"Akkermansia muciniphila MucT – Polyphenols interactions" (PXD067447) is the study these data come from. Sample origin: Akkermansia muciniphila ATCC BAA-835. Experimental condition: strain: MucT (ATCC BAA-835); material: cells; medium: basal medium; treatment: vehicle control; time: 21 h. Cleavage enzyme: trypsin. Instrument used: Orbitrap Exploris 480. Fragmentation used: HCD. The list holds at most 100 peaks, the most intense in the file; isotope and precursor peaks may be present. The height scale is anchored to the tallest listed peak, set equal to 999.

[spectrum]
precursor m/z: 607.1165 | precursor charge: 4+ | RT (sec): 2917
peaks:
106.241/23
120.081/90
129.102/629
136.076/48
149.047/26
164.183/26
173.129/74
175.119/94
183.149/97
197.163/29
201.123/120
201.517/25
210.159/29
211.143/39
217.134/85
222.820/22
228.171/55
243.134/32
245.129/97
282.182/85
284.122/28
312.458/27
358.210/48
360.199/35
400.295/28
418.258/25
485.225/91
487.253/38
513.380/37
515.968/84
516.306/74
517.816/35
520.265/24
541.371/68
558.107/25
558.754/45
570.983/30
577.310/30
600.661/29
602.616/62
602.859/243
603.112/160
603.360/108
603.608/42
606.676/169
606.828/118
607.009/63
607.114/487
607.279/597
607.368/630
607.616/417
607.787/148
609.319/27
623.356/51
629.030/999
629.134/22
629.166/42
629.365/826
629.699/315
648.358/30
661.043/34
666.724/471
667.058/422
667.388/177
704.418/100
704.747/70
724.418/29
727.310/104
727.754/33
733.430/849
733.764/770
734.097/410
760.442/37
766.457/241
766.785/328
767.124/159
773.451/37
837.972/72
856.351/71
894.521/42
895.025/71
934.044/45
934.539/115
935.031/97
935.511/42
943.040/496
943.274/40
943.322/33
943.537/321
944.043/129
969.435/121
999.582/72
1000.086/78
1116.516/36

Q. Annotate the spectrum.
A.
mz,ion
175.119,y1 +R
360.199,y10³⁺
773.451,y14²⁺
515.968,y14³⁺
837.972,y15²⁺ +E
894.521,y16²⁺ +L
943.040,y17²⁺ +P
629.030,y17³⁺
999.582,y18²⁺ +L
666.724,y18³⁺
704.418,y19³⁺ +I
733.430,y20³⁺ +S
766.457,y21³⁺ +V
228.171,b2 +KV
541.371,b5 +SIL
934.044,y17-H2O²⁺
934.539,y17-NH3²⁺
210.159,b2-H2O
211.143,b2-NH3
513.380,a5
602.616,p-H2O⁴⁺
602.859,p-NH3⁴⁺
607.114,p⁴⁺
173.129,int SI-CO
201.123,int SI
243.134,int LE
120.081,imm. F
516.306,y14³⁺ iso1
603.112,p-NH3⁴⁺ iso1
603.360,p-NH3⁴⁺ iso2
603.608,p-NH3⁴⁺ iso3
607.368,p⁴⁺ iso1
607.616,p⁴⁺ iso2
629.365,y17³⁺ iso1
629.699,y17³⁺ iso2
667.058,y18³⁺ iso1
667.388,y18³⁺ iso2
704.747,y19³⁺ iso1
733.764,y20³⁺ iso1
734.097,y20³⁺ iso2
766.785,y21³⁺ iso1
767.124,y21³⁺ iso2
895.025,y16²⁺ iso1
943.537,y17²⁺ iso1
944.043,y17²⁺ iso2
1000.086,y18²⁺ iso1

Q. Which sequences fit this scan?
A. KVSILPLEVIVRNIAAGSFSRR - high

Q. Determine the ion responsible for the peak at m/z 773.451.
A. m/z 773.451 corresponds to y14²⁺, i.e. the last 14 residues (VIVRNIAAGSFSRR), charge 2+.

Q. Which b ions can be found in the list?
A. b2 and b5.

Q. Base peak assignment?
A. The ion at m/z 629.030 is y17³⁺, corresponding to the last 17 residues (PLEVIVRNIAAGSFSRR), charge 3+.

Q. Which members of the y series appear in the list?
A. y1, y10, y14, y15, y16, y17, y18, y19, y20 and y21.